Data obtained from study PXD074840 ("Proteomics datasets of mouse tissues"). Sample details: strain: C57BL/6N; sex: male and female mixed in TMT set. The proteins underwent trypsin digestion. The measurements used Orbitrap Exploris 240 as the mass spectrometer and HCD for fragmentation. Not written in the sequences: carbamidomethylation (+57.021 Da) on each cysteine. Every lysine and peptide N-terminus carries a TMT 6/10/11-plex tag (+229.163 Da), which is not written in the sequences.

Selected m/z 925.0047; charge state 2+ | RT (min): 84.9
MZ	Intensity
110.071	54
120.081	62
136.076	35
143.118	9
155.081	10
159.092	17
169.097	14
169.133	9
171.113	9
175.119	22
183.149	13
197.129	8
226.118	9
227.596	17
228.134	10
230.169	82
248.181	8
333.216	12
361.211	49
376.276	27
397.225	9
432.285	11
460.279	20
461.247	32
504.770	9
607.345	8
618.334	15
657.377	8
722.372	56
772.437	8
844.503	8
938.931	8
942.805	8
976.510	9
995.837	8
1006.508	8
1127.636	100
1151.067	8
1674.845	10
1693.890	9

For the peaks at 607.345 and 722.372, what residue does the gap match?
The interval measures 115.027 and matches aspartate (D), residue mass 115.027.

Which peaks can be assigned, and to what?
175.119 (y1 +R), 618.334 (y6), 844.503 (y8 +LI), 1127.636 (y10 +PW), 361.211 (b1 +M), 460.279 (b2 +V), 607.345 (b3 +F), 722.372 (b4 +D), 333.216 (a1), 432.285 (a2), 143.118 (internal IG-CO), 155.081 (internal GP), 169.097 (internal PA), 171.113 (internal IG), 226.118 (internal GPA), 397.225 (internal PWL), 120.081 (F immonium), 159.092 (W immonium), 230.169 (intact tag)

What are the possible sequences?
MVFDPWLIGPAFAR
Probability: 0.99
Alternative assignments: none in contention

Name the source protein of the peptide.
Cytidine monophosphate-N-acetylneuraminic acid hydroxylase (Cmah, Q61419), residues 156 to 169.

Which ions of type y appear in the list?
y1, y6, y8 and y10.

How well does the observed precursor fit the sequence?
The m/z should be 925.0052 in theory, so the error is -0.6 ppm.